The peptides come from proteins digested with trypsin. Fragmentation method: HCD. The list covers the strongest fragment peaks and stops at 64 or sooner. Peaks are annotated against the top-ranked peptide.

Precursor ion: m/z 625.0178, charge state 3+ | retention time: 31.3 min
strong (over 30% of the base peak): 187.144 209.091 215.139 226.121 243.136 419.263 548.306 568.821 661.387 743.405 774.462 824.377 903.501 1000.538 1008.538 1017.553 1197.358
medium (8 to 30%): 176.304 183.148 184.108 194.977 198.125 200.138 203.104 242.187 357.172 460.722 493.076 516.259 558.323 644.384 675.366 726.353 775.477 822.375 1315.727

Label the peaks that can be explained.
| m/z | ion |
|---|---|
| 187.144 | TI-28 internal |
| 203.104 | TT internal |
| 215.139 | TI internal |
| 226.121 | b2-17 |
| 243.136 | EL internal |
| 419.263 | y4 |
| 548.306 | y5 |
| 558.323 | b5 |
| 661.387 | y6 |
| 743.405 | b7 |
| 774.462 | y7 |
| 903.501 | y8 |
| 1000.538 | y9-17 |
| 1017.553 | y9 |
| 1315.727 | y12 |

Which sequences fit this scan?
NKTTIANINELIEGSKK
Est. probability: 99%

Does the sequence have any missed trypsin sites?
2 (after K2 and K16).

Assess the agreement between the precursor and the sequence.
The calculated value is m/z 625.0178, and the resulting error is 0.0 ppm.

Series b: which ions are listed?
b5 and b7.

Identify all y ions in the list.
y4, y5, y6, y7, y8, y9 and y12.